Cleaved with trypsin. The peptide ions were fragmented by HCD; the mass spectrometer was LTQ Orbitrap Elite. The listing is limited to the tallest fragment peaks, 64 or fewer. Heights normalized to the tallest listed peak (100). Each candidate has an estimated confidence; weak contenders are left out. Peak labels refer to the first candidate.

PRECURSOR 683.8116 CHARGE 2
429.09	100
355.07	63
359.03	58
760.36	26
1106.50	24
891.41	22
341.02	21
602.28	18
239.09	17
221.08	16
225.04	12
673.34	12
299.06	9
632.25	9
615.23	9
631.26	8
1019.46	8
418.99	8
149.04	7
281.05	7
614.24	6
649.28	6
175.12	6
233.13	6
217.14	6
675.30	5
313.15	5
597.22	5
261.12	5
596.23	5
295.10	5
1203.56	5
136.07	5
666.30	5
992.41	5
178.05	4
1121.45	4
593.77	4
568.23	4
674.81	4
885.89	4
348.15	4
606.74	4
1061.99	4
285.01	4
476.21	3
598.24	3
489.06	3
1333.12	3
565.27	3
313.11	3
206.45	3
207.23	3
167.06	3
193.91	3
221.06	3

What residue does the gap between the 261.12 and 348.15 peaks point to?
The match is serine (S): gap 87.03, residue mass 87.03.

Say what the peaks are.
y1 at 175.12, y6 at 673.34, y7 at 760.36, y8 at 891.41, y9 at 1019.46, y10 at 1106.50, y11 at 1203.56, y11²⁺ at 602.28, b2 at 261.12, b3 at 348.15, b4 at 476.21, y11-NH3²⁺ at 593.77, a2 at 233.13, precursor-H2O²⁺ at 674.81, precursor-NH3²⁺ at 675.30, int(PSQ) at 313.15, immonium Y at 136.07

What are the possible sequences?
  YPSQMSGGQQQR (confidence 0.99)

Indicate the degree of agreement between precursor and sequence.
The m/z should be 683.8121 in theory, so the error is -0.7 ppm.